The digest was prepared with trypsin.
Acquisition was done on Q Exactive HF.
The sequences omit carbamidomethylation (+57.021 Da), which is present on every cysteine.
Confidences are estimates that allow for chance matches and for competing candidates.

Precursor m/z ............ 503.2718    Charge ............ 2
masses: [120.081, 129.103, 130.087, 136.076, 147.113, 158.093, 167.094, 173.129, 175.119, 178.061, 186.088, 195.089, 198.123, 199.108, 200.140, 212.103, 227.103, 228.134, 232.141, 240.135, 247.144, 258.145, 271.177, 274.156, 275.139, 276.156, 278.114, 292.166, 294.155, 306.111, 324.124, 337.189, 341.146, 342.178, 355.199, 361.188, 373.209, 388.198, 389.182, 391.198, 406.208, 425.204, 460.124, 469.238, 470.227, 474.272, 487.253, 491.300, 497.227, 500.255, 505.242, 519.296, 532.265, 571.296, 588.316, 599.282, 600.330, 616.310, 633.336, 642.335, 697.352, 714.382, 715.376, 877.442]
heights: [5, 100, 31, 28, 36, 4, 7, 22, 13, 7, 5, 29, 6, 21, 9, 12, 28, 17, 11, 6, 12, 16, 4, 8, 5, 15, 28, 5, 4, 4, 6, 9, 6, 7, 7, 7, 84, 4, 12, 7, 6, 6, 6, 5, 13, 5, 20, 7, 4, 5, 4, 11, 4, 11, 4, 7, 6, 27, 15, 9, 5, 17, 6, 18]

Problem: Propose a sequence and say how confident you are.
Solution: KYNINPEK
Match probability: 99%
Next best: -

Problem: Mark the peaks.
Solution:
ion	m/z
y1-H2O	129.10
y1-NH3	130.09
Imm-Y	136.08
y1	147.11
PE-CO internal	199.11
NI-CO internal	200.14
NP internal	212.10
PE internal	227.10
NI internal	228.13
y2-H2O	258.15
b2-H2O	274.16
b2-NH3	275.14
y2	276.16
YN internal	278.11
b2	292.17
NPE internal	341.15
NIN internal	342.18
y3-H2O	355.20
y3	373.21
b3-H2O	388.20
b3-NH3	389.18
YNI internal	391.20
b3	406.21
y4-H2O	469.24
y4-NH3	470.23
y4	487.25
a4	491.30
YNIN internal	505.24
b4	519.30
y5	600.33
b5-NH3	616.31
b5	633.34
y6-NH3	697.35
y6	714.38
y7	877.44

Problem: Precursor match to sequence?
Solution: Error in ppm: 0.0 (calculated m/z 503.2718).

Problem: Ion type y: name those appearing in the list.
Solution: y1, y2, y3, y4, y5, y6 and y7.